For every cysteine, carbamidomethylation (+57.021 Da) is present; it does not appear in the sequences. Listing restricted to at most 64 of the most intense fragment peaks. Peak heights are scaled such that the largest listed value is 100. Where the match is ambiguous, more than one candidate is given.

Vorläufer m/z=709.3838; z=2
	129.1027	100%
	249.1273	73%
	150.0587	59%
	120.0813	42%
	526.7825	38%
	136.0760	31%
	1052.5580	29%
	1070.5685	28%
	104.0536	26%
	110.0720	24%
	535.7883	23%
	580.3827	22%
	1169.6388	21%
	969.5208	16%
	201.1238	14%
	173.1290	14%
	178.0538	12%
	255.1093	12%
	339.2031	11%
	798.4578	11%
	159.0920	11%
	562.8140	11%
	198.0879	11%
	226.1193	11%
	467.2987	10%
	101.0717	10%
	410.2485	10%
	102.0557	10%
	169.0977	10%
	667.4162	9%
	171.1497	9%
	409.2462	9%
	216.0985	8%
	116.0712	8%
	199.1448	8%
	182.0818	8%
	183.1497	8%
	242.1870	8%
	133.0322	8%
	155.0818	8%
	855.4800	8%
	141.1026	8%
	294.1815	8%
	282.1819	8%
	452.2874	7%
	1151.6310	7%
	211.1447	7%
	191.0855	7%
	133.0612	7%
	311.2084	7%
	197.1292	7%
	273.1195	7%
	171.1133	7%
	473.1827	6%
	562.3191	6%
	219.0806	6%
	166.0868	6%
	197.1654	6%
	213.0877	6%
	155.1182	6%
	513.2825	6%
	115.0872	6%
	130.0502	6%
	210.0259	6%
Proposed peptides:
1. KLGPALSMGNTVVM, 99%
Chemical formula: C61H108N16O18S2; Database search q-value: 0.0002; Order not shown by the fragments: K1-L2, G3-A5
Fragment assignments:
	129.1027	100% ?
	249.1273	73% y2
	150.0587	59% y1
	120.0813	42% ?
	526.7825	38% b11-H2O(2+)
	136.0760	31% ?
	1052.5580	29% b11-H2O
	1070.5685	28% b11
	104.0536	26% immonium M
	110.0720	24% ?
	535.7883	23% b11(2+)
	580.3827	22% b6
	1169.6388	21% b12
	969.5208	16% b10
	201.1238	14% int. LS
	173.1290	14% int. LS-CO
	178.0538	12% ?
	255.1093	12% int. GNT-H2O
	339.2031	11% int. LGPA
	798.4578	11% b8
	159.0920	11% ?
	562.8140	11% ?
	198.0879	11% int. NT-H2O
	226.1193	11% int. GPA
	467.2987	10% b5
	101.0717	10% ?
	410.2485	10% ?
	102.0557	10% ?
	169.0977	10% int. PA
	667.4162	9% b7
	171.1497	9% int. VV-CO
	409.2462	9% ?
	216.0985	8% int. NT
	116.0712	8% ?
	199.1448	8% int. VV
	182.0818	8% ?
	183.1497	8% ?
	242.1870	8% b2
	133.0322	8% ?
	155.0818	8% int. GP
	855.4800	8% b9
	141.1026	8% int. PA-CO
	294.1815	8% ?
	282.1819	8% b3-NH3
	452.2874	7% ?
	1151.6310	7% b12-H2O
	211.1447	7% ?
	191.0855	7% int. SM-CO
	133.0612	7% ?
	311.2084	7% ?
	197.1292	7% ?
	273.1195	7% int. GNT
	171.1133	7% int. LG
	473.1827	6% ?
	562.3191	6% ?
	219.0806	6% int. SM
	166.0868	6% ?
	197.1654	6% ?
	213.0877	6% ?
	155.1182	6% ?
	513.2825	6% ?
	115.0872	6% ?
	130.0502	6% ?
	210.0259	6% ?

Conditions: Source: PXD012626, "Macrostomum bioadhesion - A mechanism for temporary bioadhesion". Sample: Macrostomum lignano. Recorded for this sample: strain: DV1; material: tail tissue; extract: deglycosylated. The peptides come from proteins digested with Lys-N. Peptides were fragmented with HCD and the spectra were recorded on Q Exactive.